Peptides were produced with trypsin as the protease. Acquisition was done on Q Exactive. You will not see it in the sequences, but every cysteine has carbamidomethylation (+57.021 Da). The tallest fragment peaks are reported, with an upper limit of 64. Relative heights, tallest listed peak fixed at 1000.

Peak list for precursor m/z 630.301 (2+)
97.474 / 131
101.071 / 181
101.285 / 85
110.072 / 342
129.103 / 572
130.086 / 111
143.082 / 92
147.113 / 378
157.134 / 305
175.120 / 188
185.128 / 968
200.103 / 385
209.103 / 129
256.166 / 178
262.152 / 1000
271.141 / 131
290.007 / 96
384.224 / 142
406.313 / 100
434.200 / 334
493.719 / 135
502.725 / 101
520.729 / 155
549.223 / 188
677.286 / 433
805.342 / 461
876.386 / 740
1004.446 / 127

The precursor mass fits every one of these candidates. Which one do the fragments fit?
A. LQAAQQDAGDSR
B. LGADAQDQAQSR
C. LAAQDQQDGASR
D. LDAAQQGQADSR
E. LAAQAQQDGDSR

E
Matched b and y ions: 5 for A, 2 for B, 8 for C, 2 for D and 12 for E.

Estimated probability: 99%
Explained peaks:
y(2): 262.152
b(2): 185.128
y(8): 876.386
y(7): 805.342
y(6): 677.286
int(AQ): 200.103
y(4): 434.200
a(2): 157.134
y(5): 549.223
y(1): 175.120
immonium Q: 101.071
b(3): 256.166
b(4): 384.224
y(9)-18^2: 493.719
int(AAQ): 271.141
y(9): 1004.446
y(9)^2: 502.725
int(AA): 143.082